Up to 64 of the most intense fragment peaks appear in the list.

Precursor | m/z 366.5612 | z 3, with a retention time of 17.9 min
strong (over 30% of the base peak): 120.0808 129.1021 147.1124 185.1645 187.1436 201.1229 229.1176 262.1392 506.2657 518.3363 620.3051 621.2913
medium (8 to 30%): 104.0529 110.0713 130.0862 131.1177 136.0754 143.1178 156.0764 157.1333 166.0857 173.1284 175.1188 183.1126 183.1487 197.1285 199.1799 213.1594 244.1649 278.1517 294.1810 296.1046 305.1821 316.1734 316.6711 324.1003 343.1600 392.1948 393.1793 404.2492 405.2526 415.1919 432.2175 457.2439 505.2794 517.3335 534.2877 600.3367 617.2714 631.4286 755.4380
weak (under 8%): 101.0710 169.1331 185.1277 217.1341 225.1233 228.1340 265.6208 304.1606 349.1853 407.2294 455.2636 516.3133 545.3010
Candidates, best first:
1) TIKPLLQER (0.90)
PTMs: none
Molecular formula: C49H88N14O14
Calculated mass: 1096.6604 Da
Precursor error: +1.2 ppm
Matched intensity: 10%
Bonds covered: 5 of 8
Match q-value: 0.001
Stretches of unproven order: T1-K3, P4-L5
Interpreted peaks:
  101.0710 Q immonium
  175.1188 y1
  187.1436 a2
  197.1285 b2-H2O
  304.1606 y2
  415.1919 y3-NH3
  432.2175 y3
  545.3010 y4
  755.4380 y6

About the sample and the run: Organism: Arabidopsis thaliana. Enzymatic digestion was performed using trypsin. Mass spectrometer LTQ, fragmentation HCD.